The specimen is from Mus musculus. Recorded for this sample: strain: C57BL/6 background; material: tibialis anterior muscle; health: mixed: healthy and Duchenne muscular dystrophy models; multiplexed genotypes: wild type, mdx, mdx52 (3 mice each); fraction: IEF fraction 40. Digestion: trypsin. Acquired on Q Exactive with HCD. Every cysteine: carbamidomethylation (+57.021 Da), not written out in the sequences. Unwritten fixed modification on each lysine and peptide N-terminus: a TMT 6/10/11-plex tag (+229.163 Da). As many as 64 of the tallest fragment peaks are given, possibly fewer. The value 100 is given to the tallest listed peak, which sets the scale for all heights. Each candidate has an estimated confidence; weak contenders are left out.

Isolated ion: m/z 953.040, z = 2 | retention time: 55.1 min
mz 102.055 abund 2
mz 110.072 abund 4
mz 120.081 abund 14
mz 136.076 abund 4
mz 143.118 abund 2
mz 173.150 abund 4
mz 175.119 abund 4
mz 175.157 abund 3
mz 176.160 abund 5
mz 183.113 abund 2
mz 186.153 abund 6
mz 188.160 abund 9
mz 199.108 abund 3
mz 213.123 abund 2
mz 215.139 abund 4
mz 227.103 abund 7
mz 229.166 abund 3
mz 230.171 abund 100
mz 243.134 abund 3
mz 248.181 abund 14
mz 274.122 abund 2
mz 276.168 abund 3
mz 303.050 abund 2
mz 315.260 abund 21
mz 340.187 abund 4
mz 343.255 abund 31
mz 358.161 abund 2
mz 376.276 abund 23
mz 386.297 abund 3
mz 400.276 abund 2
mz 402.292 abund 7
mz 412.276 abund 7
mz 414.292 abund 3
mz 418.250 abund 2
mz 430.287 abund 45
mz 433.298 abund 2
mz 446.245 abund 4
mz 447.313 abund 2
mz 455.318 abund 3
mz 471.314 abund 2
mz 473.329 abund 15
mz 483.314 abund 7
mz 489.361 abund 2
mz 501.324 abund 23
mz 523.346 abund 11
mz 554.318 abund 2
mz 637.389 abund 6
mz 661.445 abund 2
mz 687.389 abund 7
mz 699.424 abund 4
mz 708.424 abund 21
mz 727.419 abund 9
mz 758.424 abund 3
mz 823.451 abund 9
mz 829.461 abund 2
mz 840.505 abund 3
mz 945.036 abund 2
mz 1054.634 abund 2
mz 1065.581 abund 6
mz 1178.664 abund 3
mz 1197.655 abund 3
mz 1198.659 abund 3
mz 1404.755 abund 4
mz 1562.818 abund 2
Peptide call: no reliable match
Measured neutral mass: 1904.065 Da